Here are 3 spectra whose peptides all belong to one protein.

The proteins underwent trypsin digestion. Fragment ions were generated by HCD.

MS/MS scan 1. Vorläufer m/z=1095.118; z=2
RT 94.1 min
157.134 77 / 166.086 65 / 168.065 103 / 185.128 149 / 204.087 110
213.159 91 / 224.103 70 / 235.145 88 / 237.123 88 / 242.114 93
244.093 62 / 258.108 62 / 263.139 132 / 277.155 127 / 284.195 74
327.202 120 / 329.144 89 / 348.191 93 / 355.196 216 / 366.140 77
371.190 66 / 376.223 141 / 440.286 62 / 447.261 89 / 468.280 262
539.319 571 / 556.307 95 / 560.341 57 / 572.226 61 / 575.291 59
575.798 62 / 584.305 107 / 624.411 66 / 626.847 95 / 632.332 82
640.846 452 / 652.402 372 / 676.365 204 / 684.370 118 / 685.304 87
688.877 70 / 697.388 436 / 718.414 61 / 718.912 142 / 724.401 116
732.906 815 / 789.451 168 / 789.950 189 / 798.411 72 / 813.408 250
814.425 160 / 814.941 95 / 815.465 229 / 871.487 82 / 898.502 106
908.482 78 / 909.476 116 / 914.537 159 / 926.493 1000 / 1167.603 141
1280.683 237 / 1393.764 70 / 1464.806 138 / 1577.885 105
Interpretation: KLNEAQEIPSGLLALYVLAF
Chance of being right: 99%
Identified fragments: 166.086: y1; 237.123: y2; 556.307: b5; 684.370: b6; 813.408: b7; 926.493: b8; 1167.603: b11; 584.305: b11 2+; 1280.683: b12; 640.846: b12 2+; 1393.764: b13; 697.388: b13 2+; 1464.806: b14; 732.906: b14 2+; 1577.885: b15; 789.451: b15 2+; 908.482: b8-H2O; 909.476: b8-NH3; 575.291: b11-H2O 2+; 575.798: b11-NH3 2+; 632.332: b12-NH3 2+; 688.877: b13-NH3 2+; 724.401: b14-NH3 2+; 898.502: a8; 157.134: internal-LA-CO; 185.128: internal-LA; 213.159: internal-VL; 224.103: internal-PSG-H2O; 235.145: internal-YV-CO; 242.114: internal-PSG; 244.093: internal-NE; 258.108: internal-QE; 263.139: internal-YV; 277.155: internal-LY; 284.195: internal-GLL; 329.144: internal-EAQ; 348.191: internal-ALY; 355.196: internal-IPSG; 371.190: internal-QEI; 376.223: internal-LYV; 447.261: internal-ALYV; 468.280: internal-PSGLL; 539.319: internal-PSGLLA; 789.950: b15 2+ isotope

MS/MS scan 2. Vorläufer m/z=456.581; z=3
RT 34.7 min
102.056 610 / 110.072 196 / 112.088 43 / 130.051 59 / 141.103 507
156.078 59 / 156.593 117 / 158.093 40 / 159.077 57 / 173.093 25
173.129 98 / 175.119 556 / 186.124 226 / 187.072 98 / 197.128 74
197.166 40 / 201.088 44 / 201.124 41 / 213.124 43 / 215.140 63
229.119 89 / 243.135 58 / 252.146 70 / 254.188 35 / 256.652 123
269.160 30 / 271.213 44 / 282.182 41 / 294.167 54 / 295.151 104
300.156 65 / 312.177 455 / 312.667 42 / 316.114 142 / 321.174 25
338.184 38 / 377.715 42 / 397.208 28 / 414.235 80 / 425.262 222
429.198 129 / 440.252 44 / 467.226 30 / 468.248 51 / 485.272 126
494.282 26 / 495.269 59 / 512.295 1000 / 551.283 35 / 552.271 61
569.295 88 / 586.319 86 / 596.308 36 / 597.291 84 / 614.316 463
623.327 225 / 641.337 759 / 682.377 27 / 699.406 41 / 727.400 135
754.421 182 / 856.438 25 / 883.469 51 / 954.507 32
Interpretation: (cam)-KLDAEIESIHR
Chance of being right: 90%
Identified fragments: 175.119: y1; 312.177: y2; 156.593: y2 2+; 425.262: y3; 512.295: y4; 256.652: y4 2+; 641.337: y5; 321.174: y5 2+; 754.421: y6; 377.715: y6 2+; 883.469: y7; 954.507: y8; 186.124: b1; 414.235: b3; 485.272: b4; 614.316: b5; 727.400: b6; 856.438: b7; 158.093: y1-NH3; 294.167: y2-H2O; 295.151: y2-NH3; 494.282: y4-H2O; 495.269: y4-NH3; 623.327: y5-H2O; 282.182: b2-NH3; 141.103: b2-H2O 2+; 397.208: b3-NH3; 468.248: b4-NH3; 596.308: b5-H2O; 597.291: b5-NH3; 271.213: a2; 586.319: a5; 699.406: a6; 159.077: internal-DA-CO; 173.093: internal-AE-CO; 173.129: internal-SI-CO; 187.072: internal-DA; 201.088: internal-AE; 201.124: internal-SI; 215.140: internal-EI-CO; 229.119: internal-LD; 243.135: internal-EI; 300.156: internal-LDA; 316.114: internal-DAE; 338.184: internal-SIH; 429.198: internal-LDAE; 467.226: internal-ESIH; 102.056: immonium E; 110.072: immonium H; 112.088: immonium R-NH3

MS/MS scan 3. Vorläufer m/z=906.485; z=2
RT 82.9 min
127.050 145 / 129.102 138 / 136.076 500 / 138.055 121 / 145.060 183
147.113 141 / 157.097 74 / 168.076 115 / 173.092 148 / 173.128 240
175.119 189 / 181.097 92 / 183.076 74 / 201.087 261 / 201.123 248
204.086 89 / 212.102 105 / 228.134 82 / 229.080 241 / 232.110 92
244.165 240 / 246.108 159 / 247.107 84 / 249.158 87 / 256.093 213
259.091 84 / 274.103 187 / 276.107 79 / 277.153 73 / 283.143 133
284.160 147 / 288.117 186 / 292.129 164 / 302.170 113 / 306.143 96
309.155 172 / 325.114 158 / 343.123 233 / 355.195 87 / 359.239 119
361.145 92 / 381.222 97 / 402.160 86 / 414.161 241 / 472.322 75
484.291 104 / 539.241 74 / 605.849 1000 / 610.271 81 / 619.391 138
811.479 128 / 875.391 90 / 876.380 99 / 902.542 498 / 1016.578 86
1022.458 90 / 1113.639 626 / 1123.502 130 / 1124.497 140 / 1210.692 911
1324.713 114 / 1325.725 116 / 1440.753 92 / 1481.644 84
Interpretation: SITADNPPNPSVFIALR
Chance of being right: 99%
Identified fragments: 175.119: y1; 359.239: y3; 472.322: y4; 619.391: y5; 902.542: y8; 1016.578: y9; 1113.639: y10; 1210.692: y11; 605.849: y11 2+; 201.123: b2; 302.170: b3; 284.160: b3-H2O; 355.195: b4-H2O; 173.128: a2; 173.092: internal-TA; 212.102: internal-NP; 288.117: internal-TAD; 309.155: internal-NPP; 402.160: internal-TADN

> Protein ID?
Transcobalamin 1 (TCN1, A0A0B4UD87, Leucoraja erinaceus).

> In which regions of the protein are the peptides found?
SITADNPPNPSVFIALR (38-54), KLNEAQEIPSGLLALYVLAF (78-97), KLDAEIESIHR (123-133).

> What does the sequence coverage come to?
They cover 12% of the protein, 48 of its 417 residues.